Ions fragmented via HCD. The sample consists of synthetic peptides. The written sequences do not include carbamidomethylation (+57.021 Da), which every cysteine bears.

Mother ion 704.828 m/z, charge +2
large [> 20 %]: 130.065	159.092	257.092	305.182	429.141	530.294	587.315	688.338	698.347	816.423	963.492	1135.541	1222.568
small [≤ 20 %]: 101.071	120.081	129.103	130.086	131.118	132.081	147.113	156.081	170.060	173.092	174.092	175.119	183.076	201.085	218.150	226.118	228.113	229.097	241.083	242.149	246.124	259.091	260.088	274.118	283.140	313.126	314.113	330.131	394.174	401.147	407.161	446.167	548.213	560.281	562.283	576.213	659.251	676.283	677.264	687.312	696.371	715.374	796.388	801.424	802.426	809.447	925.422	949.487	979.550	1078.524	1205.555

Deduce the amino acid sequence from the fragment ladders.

At charge 2+, a precursor m/z of 704.828 gives a neutral mass of 1407.641 Da.

y series, C-terminal end first, starting from the mass of water plus a proton (19.018):
y1 147.113: +128.095 = K
y2 218.150: +71.037 = A
y3 305.182: +87.032 = S
y5 530.294: +225.112 = possibly P + Q (order not shown)
y6 587.315: +57.021 = G
y7 715.374: +128.059 = Q
y8 816.423: +101.049 = T
y9 963.492: +147.069 = F
y10 1078.524: +115.032 = D
y11 1135.541: +57.017 = G
y12 1222.568: +87.027 = S
Remainder from the last y ion to MH+: 186.08 = W

b-ion series, N-terminus onward, starting at 1.007 (a proton):
b2 274.118: +273.111 = possibly C(+57.02) + L/I, or S + W (order not shown)
b4 446.167: +172.049 = possibly D + G (order not shown)

Combined: WSGDFTQG{225.112}SAK. These steps give only the mass of each gap.

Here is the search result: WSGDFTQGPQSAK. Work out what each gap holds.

Gap 225.112 -> PQ (225.111)
Peptide mass: 1407.642 Da (calculated).

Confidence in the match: very strong
Fragment annotation: 147.11 (y1) | 218.15 (y2) | 305.18 (y3) | 530.29 (y5) | 587.32 (y6) | 715.37 (y7) | 816.42 (y8) | 963.49 (y9) | 1078.52 (y10) | 1135.54 (y11) | 1222.57 (y12) | 274.12 (b2) | 446.17 (b4) | 129.10 (y1-H2O) | 130.09 (y1-NH3) | 698.35 (y7-NH3) | 1205.56 (y12-NH3) | 313.13 (b3-H2O) | 246.12 (a2) | 226.12 (int(PQ)) | 260.09 (int(SGD)) | 283.14 (int(QGP)) | 101.07 (imm Q) | 120.08 (imm F) | 159.09 (imm W)